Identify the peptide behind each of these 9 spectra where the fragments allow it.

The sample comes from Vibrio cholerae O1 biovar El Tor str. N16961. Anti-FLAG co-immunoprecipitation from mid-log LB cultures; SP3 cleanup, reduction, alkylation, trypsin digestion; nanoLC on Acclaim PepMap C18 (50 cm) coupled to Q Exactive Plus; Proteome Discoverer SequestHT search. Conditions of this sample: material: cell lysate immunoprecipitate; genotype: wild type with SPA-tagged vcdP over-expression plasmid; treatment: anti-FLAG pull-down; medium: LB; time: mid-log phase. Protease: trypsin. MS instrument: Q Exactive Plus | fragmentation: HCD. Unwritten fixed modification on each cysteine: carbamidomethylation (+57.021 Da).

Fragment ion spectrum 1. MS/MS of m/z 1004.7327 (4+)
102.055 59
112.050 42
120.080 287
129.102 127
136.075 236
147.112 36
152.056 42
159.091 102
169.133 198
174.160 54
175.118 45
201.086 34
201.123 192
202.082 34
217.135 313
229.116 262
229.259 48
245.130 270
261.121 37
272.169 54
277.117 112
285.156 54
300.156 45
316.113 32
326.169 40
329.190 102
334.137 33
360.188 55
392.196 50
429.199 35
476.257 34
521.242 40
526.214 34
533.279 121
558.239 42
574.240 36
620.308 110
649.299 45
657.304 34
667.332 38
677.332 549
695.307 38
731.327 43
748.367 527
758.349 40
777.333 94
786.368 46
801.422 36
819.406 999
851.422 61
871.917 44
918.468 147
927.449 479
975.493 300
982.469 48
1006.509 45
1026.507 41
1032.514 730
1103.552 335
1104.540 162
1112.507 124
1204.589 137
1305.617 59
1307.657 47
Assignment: IMFEGAQGTLLDIDHGTYPYVTSSNTTAGGVAAGSGFGPR
Match probability: 90%
Could also be: -
Molecular formula: C176H267N47O59S; Matched intensity: 72%
Explained peaks: y1 (175.118), y2 (272.169), y3 (329.190), y4 (476.257), y5 (533.279), y6 (620.308), y7 (677.332), y8 (748.367), y9 (819.406), y10 (918.468), y11 (975.493), y12 (1032.514), y13 (1103.552), y14 (1204.589), b2 (245.130), b3 (392.196), b4 (521.242), b6 (649.299), a2 (217.135), int(VT) (201.123), int(SN) (202.082), int(LD) (229.116), int(YP) (261.121), int(FE) (277.117), int(AGGV) (285.156), int(FEG) (334.137), int(PYV) (360.188), imm E (102.055), imm F (120.080), imm Y (136.075)

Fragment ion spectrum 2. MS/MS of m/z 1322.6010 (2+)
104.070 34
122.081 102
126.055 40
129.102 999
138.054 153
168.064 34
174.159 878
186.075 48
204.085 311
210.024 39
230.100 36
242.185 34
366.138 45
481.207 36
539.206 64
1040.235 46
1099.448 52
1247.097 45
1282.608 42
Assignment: no peptide assigned

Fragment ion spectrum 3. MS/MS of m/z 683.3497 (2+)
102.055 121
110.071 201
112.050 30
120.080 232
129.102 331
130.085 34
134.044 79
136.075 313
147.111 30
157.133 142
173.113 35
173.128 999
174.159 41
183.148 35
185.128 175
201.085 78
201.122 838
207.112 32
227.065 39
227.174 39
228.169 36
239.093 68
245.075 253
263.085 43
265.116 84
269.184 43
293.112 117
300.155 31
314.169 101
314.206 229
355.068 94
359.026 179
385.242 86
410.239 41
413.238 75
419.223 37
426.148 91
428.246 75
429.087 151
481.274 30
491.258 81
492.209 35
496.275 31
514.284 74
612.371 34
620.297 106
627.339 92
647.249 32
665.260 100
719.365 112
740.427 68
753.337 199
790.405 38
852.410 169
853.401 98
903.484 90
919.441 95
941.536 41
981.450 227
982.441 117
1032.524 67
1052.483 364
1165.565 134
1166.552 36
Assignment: unassigned

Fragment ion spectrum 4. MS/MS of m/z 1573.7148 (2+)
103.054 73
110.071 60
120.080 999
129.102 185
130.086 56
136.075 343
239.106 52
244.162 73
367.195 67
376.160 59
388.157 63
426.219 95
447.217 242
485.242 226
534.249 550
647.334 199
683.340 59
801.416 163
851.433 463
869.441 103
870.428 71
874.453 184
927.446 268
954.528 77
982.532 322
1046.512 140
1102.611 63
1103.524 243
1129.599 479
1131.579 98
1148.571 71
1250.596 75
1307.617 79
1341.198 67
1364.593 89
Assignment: no peptide assigned

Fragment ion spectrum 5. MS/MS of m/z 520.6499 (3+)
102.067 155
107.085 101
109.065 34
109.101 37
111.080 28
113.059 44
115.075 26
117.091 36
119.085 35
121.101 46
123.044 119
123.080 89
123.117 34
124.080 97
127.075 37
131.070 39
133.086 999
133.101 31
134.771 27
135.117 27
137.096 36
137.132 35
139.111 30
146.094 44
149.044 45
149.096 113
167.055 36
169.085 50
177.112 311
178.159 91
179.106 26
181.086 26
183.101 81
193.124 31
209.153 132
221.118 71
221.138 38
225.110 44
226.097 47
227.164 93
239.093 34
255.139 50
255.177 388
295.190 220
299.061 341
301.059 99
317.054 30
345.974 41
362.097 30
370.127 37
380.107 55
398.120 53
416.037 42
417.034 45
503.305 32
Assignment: not identified

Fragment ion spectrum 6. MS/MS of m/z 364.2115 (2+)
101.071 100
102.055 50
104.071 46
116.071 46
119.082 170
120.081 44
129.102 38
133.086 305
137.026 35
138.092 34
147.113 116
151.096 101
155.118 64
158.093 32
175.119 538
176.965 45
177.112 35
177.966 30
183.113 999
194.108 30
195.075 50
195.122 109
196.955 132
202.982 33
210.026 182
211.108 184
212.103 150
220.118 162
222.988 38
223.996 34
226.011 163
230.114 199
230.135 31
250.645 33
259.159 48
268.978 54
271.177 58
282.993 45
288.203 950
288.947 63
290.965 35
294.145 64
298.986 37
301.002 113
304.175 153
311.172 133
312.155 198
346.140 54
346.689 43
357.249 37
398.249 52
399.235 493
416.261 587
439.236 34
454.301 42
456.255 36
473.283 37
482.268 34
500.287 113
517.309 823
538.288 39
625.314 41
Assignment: no confident match

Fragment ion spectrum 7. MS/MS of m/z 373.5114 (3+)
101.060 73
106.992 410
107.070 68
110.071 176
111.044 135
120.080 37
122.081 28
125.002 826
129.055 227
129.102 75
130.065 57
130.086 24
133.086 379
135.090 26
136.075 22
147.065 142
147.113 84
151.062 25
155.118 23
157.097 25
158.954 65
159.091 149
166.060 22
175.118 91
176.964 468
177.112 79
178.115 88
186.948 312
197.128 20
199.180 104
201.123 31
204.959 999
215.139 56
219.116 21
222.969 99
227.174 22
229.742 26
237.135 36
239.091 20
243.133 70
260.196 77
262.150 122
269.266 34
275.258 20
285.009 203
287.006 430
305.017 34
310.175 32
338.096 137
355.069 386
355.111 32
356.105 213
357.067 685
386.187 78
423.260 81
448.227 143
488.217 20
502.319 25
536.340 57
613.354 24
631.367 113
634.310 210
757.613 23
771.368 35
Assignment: TM[Oxidation]VHWWSR
Match probability: 75%
Could also be: -
Explained peaks: y1 (175.118), y2 (262.150), y3 (448.227), y4 (634.310), y5 (771.368), y5++ (386.187), imm H (110.071), imm W (159.091)

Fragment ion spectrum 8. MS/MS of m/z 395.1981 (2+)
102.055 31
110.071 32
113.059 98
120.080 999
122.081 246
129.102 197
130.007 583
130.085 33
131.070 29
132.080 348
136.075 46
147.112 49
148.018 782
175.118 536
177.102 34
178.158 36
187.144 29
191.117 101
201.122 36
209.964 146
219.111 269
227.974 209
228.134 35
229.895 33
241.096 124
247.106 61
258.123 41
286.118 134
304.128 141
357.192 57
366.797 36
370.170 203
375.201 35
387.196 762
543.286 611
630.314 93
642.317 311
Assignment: not identified

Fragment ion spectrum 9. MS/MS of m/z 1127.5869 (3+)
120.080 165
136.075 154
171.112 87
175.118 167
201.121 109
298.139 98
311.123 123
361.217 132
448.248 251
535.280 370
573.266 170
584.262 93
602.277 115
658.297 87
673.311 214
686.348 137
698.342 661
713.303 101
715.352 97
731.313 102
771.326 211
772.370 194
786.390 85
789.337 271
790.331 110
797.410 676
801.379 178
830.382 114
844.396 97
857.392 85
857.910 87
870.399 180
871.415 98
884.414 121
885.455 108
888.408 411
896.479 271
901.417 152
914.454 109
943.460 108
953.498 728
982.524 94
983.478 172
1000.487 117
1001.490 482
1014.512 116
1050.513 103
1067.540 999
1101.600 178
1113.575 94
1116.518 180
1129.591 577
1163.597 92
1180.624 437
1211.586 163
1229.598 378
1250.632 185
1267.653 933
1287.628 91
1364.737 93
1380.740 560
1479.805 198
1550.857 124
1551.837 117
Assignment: VSEPTGSMVIDIGGGTTEVAVISLNGVVYSSSVR
Match probability: 90%
Could also be: -
Molecular formula: C145H242N38O52S; Matched intensity: 70%
Explained peaks: y1 (175.118), y3 (361.217), y4 (448.248), y5 (535.280), y6 (698.342), y7 (797.410), y8 (896.479), y9 (953.498), y10 (1067.540), y11 (1180.624), y12 (1267.653), y13 (1380.740), y14 (1479.805), y15 (1550.857), b7 (658.297), b8 (789.337), b9 (888.408), b10 (1001.490), b11 (1116.518), b12 (1229.598), y10-NH3 (1050.513), y11-NH3 (1163.597), y12-NH3 (1250.632), b3-H2O (298.139), b8-H2O (771.326), b9-H2O (870.399), b10-H2O (983.478), b12-H2O (1211.586), int(IG) (171.112), int(IS) (201.121), int(PTGSMV) (573.266), imm Y (136.075)